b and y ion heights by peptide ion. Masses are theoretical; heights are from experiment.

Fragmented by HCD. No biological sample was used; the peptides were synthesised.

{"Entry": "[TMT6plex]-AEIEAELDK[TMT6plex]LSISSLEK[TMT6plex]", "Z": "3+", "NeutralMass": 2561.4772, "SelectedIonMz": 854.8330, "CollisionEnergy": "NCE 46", "mz": [301.2073, 376.2757, 430.2499, 505.3183, 543.3340, 618.4024, 672.3766, 705.4344, 729.4162, 731.9659, 743.4137, 785.9583, 792.4664, 829.4743, 872.4563, 905.5505, 929.5323, 985.5403, 992.5825, 1010.5825, 1029.5903, 1100.5673, 1105.6666, 1457.8252], "I": [44, 48, 100, 21, 31, 9, 55, 11, 10, 7, 27, 4, 19, 6, 33, 6, 1, 8, 11, 1, 2, 27, 5, 2], "annotation": ["b1", "y1", "b2", "y2", "b3", "y3", "b4", "y4", "b9++", "y9++", "b5", "b10++", "y5", "b11++", "b6", "y6", "b13++", "b7", "y7", "y14++", "b15++", "b8", "y8", "b9"]}

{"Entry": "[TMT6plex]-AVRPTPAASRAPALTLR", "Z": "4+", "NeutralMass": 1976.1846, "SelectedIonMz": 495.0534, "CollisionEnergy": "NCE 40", "mz": [175.1190, 278.6920, 287.1896, 288.2030, 301.2073, 335.7159, 377.7423, 389.2507, 400.2757, 408.5788, 412.9173, 449.2851, 461.7872, 492.6263, 492.8011, 497.3058, 502.3347, 528.3196, 530.3210, 540.8218, 563.8382, 564.0035, 573.3719, 601.6982, 612.3646, 618.8724, 654.3909, 662.8884, 670.4246, 702.9173, 711.4148, 738.4359, 741.4617], "I": [100, 29, 4, 10, 30, 11, 11, 17, 28, 4, 26, 4, 20, 13, 4, 27, 21, 21, 11, 18, 25, 8, 32, 7, 75, 3, 7, 8, 65, 10, 40, 11, 36], "annotation": ["y1", "b3++", "y5++", "y2", "b1", "y6++", "b5++", "y3", "b2", "y12+++", "b10+++", "y8++", "b7++", "b13+++", "y9++", "b8++", "y4", "y10++", "b14+++", "b9++", "y11++", "b15+++", "y5", "b16+++", "y12++", "b10++", "b11++", "y13++", "y6", "b12++", "y14++", "b13++", "y7"]}

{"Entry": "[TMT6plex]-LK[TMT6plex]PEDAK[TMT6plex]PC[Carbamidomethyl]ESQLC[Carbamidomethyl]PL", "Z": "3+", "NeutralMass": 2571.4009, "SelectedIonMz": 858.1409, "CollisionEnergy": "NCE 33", "mz": [229.1547, 343.2543, 350.7597, 389.1853, 463.8074, 521.3209, 556.8394, 700.5121, 735.4684, 864.0101, 928.5314, 972.0474, 1036.0767, 1041.6345, 1092.6188, 1103.4860, 1112.6716, 1172.6340, 1469.9294], "I": [100, 4, 7, 21, 3, 20, 1, 11, 30, 2, 9, 8, 34, 13, 28, 1, 1, 20, 2], "annotation": ["y2", "b1", "b2++", "y3", "b4++", "b5++", "b6++", "b2", "b7++", "b9++", "b10++", "b11++", "b12++", "b5", "b13++", "y9", "b6", "b14++", "b7"]}

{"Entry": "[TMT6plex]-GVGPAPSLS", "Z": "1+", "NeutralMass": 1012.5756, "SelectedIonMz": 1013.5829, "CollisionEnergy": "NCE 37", "mz": [219.1339, 287.1917, 306.1660, 386.2601, 403.2187, 443.2816, 474.2558, 540.3343, 571.3086, 611.3714, 628.3301, 708.4242, 795.4562, 908.5403], "I": [7, 64, 3, 70, 39, 100, 3, 29, 3, 80, 3, 2, 25, 7], "annotation": ["y2", "b1", "y3", "b2", "y4", "b3", "y5", "b4", "y6", "b5", "y7", "b6", "b7", "b8"]}

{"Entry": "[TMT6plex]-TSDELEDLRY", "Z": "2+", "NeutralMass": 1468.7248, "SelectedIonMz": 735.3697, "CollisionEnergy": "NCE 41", "mz": [182.0812, 331.2179, 338.1823, 418.2499, 451.2664, 533.2769, 566.2933, 644.8328, 662.3195, 695.3359, 775.4035, 808.4199, 904.4461, 937.4625, 1019.4730, 1052.4895, 1132.5571, 1139.5215], "I": [2, 11, 7, 6, 100, 48, 7, 2, 55, 2, 25, 6, 15, 16, 53, 2, 5, 4], "annotation": ["y1", "b1", "y2", "b2", "y3", "b3", "y4", "b9++", "b4", "y5", "b5", "y6", "b6", "y7", "b7", "y8", "b8", "y9"]}

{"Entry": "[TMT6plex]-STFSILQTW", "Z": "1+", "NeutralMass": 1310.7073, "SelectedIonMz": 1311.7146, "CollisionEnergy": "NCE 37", "mz": [205.0972, 306.1448, 317.2022, 418.2499, 565.3184, 652.3503, 765.4344, 878.5185, 1006.5771], "I": [2, 1, 11, 19, 34, 100, 40, 22, 10], "annotation": ["y1", "y2", "b1", "b2", "b3", "b4", "b5", "b6", "b7"]}

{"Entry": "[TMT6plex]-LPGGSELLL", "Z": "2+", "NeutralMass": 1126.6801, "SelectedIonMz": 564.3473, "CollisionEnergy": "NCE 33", "mz": [132.1019, 245.1860, 343.2543, 554.3500, 641.3820, 770.4246, 883.5087, 996.5927], "I": [3, 16, 11, 6, 8, 100, 66, 4], "annotation": ["y1", "y2", "b1", "b4", "b5", "b6", "b7", "b8"]}

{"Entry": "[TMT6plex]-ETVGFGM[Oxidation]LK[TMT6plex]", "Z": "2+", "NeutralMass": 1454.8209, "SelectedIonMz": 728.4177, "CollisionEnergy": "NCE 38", "mz": [359.2128, 376.2757, 460.2605, 489.3598, 559.3289, 616.3503, 693.4167, 763.4188, 820.4402, 840.4851, 897.5065, 967.4756, 1080.5597, 1097.6227], "I": [100, 87, 99, 45, 65, 57, 8, 38, 31, 4, 10, 6, 6, 4], "annotation": ["b1", "y1", "b2", "y2", "b3", "b4", "y4", "b5", "b6", "y5", "y6", "b7", "b8", "y8"]}

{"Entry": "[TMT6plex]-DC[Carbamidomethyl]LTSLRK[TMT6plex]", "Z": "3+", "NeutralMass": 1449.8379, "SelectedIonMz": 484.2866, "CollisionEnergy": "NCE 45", "mz": [323.2341, 345.1971, 366.7501, 376.2757, 417.2740, 473.8160, 505.2278, 538.2920, 553.8313, 618.3119, 719.3596, 806.3916, 833.5406, 919.4756], "I": [4, 86, 4, 100, 3, 6, 98, 9, 45, 32, 17, 14, 3, 6], "annotation": ["y3++", "b1", "y4++", "y1", "y5++", "y6++", "b2", "b7++", "y7++", "b3", "b4", "b5", "y5", "b6"]}

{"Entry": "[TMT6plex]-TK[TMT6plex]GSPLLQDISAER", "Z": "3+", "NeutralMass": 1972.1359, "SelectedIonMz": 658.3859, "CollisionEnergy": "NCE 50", "mz": [175.1190, 304.1616, 331.2179, 344.7415, 373.2523, 375.1987, 416.7683, 462.2307, 465.2946, 521.8367, 575.3148, 578.3787, 642.4080, 688.4758, 690.3417, 699.9215, 745.4973, 818.4003, 832.5293, 931.4843, 1042.6661, 1044.5684, 1141.6212, 1155.7501, 1228.6532, 1285.6747], "I": [100, 9, 17, 9, 21, 10, 72, 20, 8, 37, 61, 7, 2, 5, 11, 6, 8, 7, 8, 7, 3, 2, 4, 1, 1, 2], "annotation": ["y1", "y2", "b1", "b2++", "b3++", "y3", "b4++", "y4", "b5++", "b6++", "y5", "b7++", "b8++", "b2", "y6", "b9++", "b3", "y7", "b4", "y8", "b6", "y9", "y10", "b7", "y11", "y12"]}

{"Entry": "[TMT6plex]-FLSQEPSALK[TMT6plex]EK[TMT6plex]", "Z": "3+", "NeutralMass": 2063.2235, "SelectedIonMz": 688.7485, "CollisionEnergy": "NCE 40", "mz": [376.2757, 377.2386, 431.7917, 488.3338, 490.3227, 505.3183, 523.8524, 567.3683, 577.3547, 615.8947, 680.4160, 705.4133, 744.4453, 780.4635, 787.9614, 834.4559, 844.5034, 844.9848, 862.5762, 931.5087, 975.6603, 1018.5406, 1046.6974, 1089.5778, 1133.7294, 1202.6619, 1230.7822, 1359.8248, 1487.8834, 1574.9154], "I": [49, 100, 8, 13, 58, 39, 11, 6, 43, 87, 10, 54, 7, 8, 21, 81, 14, 20, 24, 6, 16, 9, 10, 13, 12, 15, 54, 6, 3, 5], "annotation": ["y1", "b1", "y3++", "y4++", "b2", "y2", "y5++", "y6++", "b3", "y7++", "y8++", "b4", "y9++", "b10++", "y10++", "b5", "y11++", "b11++", "y3", "b6", "y4", "b7", "y5", "b8", "y6", "b9", "y7", "y8", "y9", "y10"]}

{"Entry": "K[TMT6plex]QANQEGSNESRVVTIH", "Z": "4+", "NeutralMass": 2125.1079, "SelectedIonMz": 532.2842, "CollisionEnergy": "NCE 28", "mz": [156.0768, 243.6655, 269.1608, 279.1841, 336.2055, 370.2085, 400.2348, 406.2429, 464.7561, 485.9111, 486.3238, 557.3608, 571.3016, 599.8124, 664.3337, 671.4038, 728.3630, 785.3844, 820.9030], "I": [73, 12, 7, 14, 14, 14, 19, 11, 10, 7, 72, 38, 9, 100, 58, 18, 27, 13, 12], "annotation": ["y1", "b2++", "y2", "b3++", "b4++", "y3", "b5++", "y7++", "b6++", "y13+++", "b2", "b3", "y10++", "y11++", "y12++", "b4", "y13++", "y14++", "y15++"]}

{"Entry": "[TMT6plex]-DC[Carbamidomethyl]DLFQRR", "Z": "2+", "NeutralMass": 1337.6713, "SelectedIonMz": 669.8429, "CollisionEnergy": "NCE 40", "mz": [175.1190, 331.2201, 345.1971, 360.2192, 497.7480, 505.2278, 582.7871, 606.3470, 620.2548, 719.4311, 733.3388, 880.4072, 994.4887, 1008.4658], "I": [100, 3, 18, 5, 10, 6, 5, 5, 64, 9, 27, 17, 3, 12], "annotation": ["y1", "y2", "b1", "y5++", "y7++", "b2", "b7++", "y4", "b3", "y5", "b4", "b5", "y7", "b6"]}